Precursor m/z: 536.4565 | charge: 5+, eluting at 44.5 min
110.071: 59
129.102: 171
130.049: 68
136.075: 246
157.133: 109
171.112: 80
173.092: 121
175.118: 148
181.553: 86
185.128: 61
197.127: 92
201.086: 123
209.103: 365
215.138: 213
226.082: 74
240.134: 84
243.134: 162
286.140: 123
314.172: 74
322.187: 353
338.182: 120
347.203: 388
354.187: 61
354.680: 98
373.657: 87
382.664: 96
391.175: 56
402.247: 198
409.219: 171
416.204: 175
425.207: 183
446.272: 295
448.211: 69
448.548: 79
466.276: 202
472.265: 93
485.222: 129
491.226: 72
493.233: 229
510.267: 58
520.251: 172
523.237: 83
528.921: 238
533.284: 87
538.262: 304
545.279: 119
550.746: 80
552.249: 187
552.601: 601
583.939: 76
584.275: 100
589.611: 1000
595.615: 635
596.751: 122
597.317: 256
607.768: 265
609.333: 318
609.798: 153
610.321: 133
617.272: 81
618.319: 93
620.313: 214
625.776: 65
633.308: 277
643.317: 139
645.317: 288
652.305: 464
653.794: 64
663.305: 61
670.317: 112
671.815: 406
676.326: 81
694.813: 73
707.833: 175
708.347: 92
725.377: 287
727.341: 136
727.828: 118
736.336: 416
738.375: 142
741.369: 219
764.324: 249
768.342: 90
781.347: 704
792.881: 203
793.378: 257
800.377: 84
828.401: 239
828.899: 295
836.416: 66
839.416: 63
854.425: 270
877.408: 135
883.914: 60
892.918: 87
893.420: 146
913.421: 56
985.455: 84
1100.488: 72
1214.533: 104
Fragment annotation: {"175.118": "y1 +R", "338.182": "y2 +Y", "466.276": "y3 +K", "597.317": "y4 +M", "725.377": "y5 +Q", "854.425": "y6 +E", "985.455": "y7 +M", "493.233": "y7^2+", "1100.488": "y8 +D", "550.746": "y8^2+", "1214.533": "y9 +N", "607.768": "y9^2+", "671.815": "y10^2+ +K", "448.211": "y10^3+", "736.336": "y11^2+ +E", "491.226": "y11^3+", "792.881": "y12^2+ +L", "528.921": "y12^3+", "828.401": "y13^2+ +A", "552.601": "y13^3+", "892.918": "y14^2+ +E", "595.615": "y14^3+", "633.308": "y15^3+ +L", "676.326": "y16^3+ +E", "209.103": "b2 +AH", "322.187": "b3 +L", "409.219": "b4 +S", "538.262": "b5 +E", "652.305": "b6 +N", "781.347": "b7 +E", "391.175": "b7^2+", "708.347": "y5-NH3", "354.680": "y5-NH3^2+", "836.416": "y6-H2O", "663.305": "y10-NH3^2+", "727.828": "y11-NH3^2+", "883.914": "y14-H2O^2+", "520.251": "b5-H2O", "764.324": "b7-NH3", "382.664": "b7-NH3^2+", "877.408": "b8-NH3", "510.267": "a5", "670.317": "precursor^4+", "893.420": "precursor^3+", "157.133": "int(AL-CO)", "173.092": "int(EA-CO)", "185.128": "int(AL)", "201.086": "int(EA)", "215.138": "int(EL-CO)", "243.134": "int(EL)", "314.172": "int(LEA)", "110.071": "immonium H", "136.075": "immonium Y", "448.548": "y10^3+ M+1", "793.378": "y12^2+ M+1", "828.899": "y13^2+ M+1"}
Best hit: AHLSENELEALEKNDMEQMKYR
Confidence in the match: confident, 99%
Calculated monoisotopic mass: 2677.2476 Da
Precursor error: -0.6 ppm
Backbone bonds with an ion: 20 of 21
From protein: RNA-binding protein 10 (RBM10, P98175)
Taxon: Homo sapiens
Observed mass: 2677.246 Da

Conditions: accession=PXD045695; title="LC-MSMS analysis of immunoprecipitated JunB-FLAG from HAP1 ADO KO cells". Sample species: Homo sapiens. Recorded for this sample: strain: HAP1; material: cells; genotype: ADO knockout, transfected with JUNB-FLAG plasmid; health: chronic myelogenous leukemia derived cell line; treatment: non-targeting control siRNA; dose: 25 nM siRNA; medium: IMDM; extract: JUNB-FLAG immunoprecipitation (Flag-Trap), Arg-C digest. MS/MS on Orbitrap Eclipse, fragmentation by HCD.